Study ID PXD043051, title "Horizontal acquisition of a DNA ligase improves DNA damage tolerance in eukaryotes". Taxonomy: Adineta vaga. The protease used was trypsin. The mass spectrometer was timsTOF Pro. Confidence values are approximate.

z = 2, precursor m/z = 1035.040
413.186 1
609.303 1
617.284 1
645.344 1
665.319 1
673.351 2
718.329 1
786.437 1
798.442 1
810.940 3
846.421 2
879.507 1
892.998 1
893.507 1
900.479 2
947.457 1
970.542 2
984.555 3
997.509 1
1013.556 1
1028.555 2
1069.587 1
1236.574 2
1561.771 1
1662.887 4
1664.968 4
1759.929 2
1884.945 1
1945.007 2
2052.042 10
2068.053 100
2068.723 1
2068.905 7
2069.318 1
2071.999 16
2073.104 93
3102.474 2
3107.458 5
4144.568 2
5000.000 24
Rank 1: ALYNFQQSFHPLFSITR
Estimated confidence: 0.90
Modifications: none
Monoisotopic mass: 2068.0530 Da
Matched intensity: 2%
Measured neutral mass: 2068.065 Da
What each peak is: b5 at 609.303, y8 at 970.542, b10 at 1236.574, y15 at 1884.945